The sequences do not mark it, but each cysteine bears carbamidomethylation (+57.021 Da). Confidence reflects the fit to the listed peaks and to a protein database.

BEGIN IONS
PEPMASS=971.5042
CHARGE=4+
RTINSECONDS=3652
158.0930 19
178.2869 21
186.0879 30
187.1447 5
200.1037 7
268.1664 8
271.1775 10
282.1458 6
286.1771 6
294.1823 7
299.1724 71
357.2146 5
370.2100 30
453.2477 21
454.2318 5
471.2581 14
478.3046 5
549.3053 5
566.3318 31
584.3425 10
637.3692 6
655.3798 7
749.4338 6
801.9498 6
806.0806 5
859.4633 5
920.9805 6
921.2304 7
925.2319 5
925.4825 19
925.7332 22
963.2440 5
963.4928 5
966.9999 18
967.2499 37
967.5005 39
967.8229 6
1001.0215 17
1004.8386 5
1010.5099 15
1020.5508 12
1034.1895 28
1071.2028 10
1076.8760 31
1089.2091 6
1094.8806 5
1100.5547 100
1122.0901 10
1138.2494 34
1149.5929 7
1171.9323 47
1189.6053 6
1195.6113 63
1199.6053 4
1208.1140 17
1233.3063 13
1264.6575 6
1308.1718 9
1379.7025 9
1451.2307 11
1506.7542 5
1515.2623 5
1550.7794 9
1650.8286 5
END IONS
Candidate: NALATIAQAQE[Methyl]E[Methyl]SLGDNKPADDLLNLEGVDRDLAFK, probability 0.90
Chemical formula: C167H272N46O60
Monoisotopic mass: 3881.9647 Da
Matched intensity: 90%
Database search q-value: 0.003
Peak identities: 158.09 [a2], 186.09 [b2], 200.10 [AQ internal], 268.17 [LAT-H2O internal], 271.18 [a3], 282.15 [b3-NH3], 286.18 [LAT internal], 294.18 [y2], 299.17 [b3], 357.21 [ALAT internal], 370.21 [b4], 453.25 [b5-H2O], 454.23 [b5-NH3], 471.26 [b5], 478.30 [y4], 566.33 [b6-H2O], 584.34 [b6], 637.37 [b7-H2O], 655.38 [b7], 749.43 [y6], 801.95 [y14²⁺], 859.46 [y15²⁺], 925.23 [y34⁴⁺], 925.48 [y34⁴⁺ 13C], 925.73 [y34⁴⁺ 13C2], 967.00 [parent-H2O⁴⁺], 967.25 [parent-NH3⁴⁺], 967.50 [parent-NH3⁴⁺ 13C], 967.82 [y26³⁺], 1001.02 [y18²⁺], 1010.51 [y27³⁺], 1020.55 [y9], 1034.19 [y28³⁺], 1076.88 [y29³⁺], 1100.55 [y30³⁺], 1122.09 [y20²⁺], 1138.25 [y31³⁺], 1149.59 [y10], 1171.93 [y32³⁺], 1195.61 [y33³⁺], 1199.61 [y22-NH3²⁺], 1208.11 [y22²⁺], 1233.31 [y34³⁺], 1264.66 [y23²⁺], 1308.17 [y24²⁺], 1379.70 [y25²⁺], 1451.23 [y26²⁺], 1506.75 [y27-NH3²⁺], 1515.26 [y27²⁺], 1550.78 [y28²⁺]

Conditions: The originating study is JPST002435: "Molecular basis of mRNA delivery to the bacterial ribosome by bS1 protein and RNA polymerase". Source species: Escherichia coli. Conditions of this sample: fraction: peptide SEC fraction 5. Digest: trypsin. For these measurements the instrument was Orbitrap Fusion Lumos and fragmentation was done by HCD.